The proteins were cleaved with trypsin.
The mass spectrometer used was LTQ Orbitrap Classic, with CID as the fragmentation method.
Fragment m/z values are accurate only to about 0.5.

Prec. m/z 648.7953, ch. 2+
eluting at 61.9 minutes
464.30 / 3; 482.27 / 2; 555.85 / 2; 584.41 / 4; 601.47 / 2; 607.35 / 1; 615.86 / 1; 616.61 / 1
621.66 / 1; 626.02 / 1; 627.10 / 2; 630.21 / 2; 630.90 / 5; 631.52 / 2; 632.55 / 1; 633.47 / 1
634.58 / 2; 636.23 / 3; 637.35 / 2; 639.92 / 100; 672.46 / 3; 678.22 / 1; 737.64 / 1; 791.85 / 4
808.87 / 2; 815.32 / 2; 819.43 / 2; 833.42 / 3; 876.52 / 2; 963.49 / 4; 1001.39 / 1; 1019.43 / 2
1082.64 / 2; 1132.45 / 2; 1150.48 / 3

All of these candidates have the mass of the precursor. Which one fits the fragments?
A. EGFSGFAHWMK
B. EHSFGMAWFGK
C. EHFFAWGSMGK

Choose A, EGFSGFAHWMK. Count of matched b and y ions: 12 for A, 2 for B and 3 for C.

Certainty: 0.99
Annotated peaks: 464.30 is y3, 601.47 is y4, 672.46 is y5, 876.52 is y7, 963.49 is y8, 555.85 is y9++, 833.42 is b8, 639.92 is parent-H2O++